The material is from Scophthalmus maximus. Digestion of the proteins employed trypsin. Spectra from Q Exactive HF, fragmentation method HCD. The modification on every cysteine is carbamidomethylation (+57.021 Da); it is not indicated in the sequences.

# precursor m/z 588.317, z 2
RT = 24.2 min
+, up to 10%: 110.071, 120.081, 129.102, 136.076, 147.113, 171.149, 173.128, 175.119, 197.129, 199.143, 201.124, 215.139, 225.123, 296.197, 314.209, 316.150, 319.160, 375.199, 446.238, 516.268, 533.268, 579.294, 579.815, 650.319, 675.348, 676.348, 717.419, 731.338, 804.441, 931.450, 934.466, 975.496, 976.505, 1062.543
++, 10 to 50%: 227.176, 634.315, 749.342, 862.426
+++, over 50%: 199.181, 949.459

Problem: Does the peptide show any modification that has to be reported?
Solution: Modifications to report: none.

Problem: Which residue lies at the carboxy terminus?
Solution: Arginine (R).

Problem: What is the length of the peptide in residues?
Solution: Peptide length = 11 residues.

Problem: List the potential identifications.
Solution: {"IISIDTSAAER": "99%"}

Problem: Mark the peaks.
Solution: 175.12 y1, 375.20 y3, 446.24 y4, 533.27 y5, 634.32 y6, 749.34 y7, 862.43 y8, 949.46 y9, 1062.54 y10, 227.18 b2, 314.21 b3, 731.34 y7-H2O, 931.45 y9-H2O, 296.20 b3-H2O, 199.18 a2, 173.13 int IS-CO, 201.12 int IS, 316.15 int SID

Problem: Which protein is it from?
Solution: xanthine dehydrogenase (SMAX5B_002149, A0A2U9AUZ6), residues 758 to 768 (other genes whose proteins hold it: 2).